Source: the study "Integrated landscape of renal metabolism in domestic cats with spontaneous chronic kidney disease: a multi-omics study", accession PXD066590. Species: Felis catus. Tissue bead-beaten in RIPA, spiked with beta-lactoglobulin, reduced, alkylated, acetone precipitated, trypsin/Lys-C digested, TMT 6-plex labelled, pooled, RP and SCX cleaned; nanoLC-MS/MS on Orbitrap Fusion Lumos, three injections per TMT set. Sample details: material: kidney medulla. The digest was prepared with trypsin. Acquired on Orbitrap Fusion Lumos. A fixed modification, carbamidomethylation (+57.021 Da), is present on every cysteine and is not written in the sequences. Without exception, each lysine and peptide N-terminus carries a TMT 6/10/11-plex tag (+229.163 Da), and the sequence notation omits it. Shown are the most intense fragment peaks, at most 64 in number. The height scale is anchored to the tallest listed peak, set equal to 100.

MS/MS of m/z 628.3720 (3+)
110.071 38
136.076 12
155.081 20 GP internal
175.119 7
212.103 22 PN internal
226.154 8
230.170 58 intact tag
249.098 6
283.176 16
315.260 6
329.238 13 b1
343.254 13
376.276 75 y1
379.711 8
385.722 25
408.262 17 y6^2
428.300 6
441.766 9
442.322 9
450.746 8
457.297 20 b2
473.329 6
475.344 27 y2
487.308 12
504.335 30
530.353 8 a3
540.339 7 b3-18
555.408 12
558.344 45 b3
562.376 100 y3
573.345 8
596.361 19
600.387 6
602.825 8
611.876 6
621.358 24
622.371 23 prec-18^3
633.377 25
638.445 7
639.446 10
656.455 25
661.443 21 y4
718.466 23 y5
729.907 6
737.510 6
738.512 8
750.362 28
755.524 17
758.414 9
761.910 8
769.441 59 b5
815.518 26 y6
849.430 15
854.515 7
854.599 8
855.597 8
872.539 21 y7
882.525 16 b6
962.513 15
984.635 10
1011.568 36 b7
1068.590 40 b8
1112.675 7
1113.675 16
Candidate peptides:
  VQTPNLEGPGVSVK: 0.99
Mods: only the fixed ones | Precursor error: +0.6 ppm | Backbone bonds with an ion: 12 of 13 | Precursor neutral mass: 1882.094 Da | Order taken from the database: P4-N5